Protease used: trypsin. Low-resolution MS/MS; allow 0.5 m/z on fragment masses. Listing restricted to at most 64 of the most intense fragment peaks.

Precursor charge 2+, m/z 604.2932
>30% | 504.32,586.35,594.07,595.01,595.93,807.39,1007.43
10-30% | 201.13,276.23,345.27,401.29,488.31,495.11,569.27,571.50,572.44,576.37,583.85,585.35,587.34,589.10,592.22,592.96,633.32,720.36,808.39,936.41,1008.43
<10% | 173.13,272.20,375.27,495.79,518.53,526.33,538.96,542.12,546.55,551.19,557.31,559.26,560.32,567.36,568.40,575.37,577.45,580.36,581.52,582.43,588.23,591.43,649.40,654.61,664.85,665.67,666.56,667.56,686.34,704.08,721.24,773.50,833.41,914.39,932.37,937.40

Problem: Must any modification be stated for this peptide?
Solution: The answer is no.

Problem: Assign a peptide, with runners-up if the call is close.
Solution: SIAESSEEVTR, near certain

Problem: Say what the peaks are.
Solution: 173.13: a2+ | 201.13: b2+ | 272.20: b3+ | 276.23: y2+ | 375.27: y3+ | 401.29: b4+ | 488.31: b5+ | 504.32: y4+ | 557.31: b6-H2O+ | 575.37: b6+ | 595.01: precursor-H2O++ | 633.32: y5+ | 686.34: b7-H2O+ | 720.36: y6+ | 721.24: y6+ 13C | 807.39: y7+ | 808.39: y7+ 13C | 833.41: b8+ | 914.39: b9-H2O+ | 932.37: b9+ | 936.41: y8+ | 937.40: y8+ 13C | 1007.43: y9+ | 1008.43: y9+ 13C

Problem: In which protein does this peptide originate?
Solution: Vinculin (CGI_10014632, K1P339), residues 1008 to 1018 (not unique: other genes encoding it, 8).

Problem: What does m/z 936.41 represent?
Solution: At m/z 936.41 the ion is y8+, which denotes the last 8 residues (ESSEEVTR), charge 1+.

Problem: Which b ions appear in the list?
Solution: b2, b3, b4, b5, b6, b8 and b9.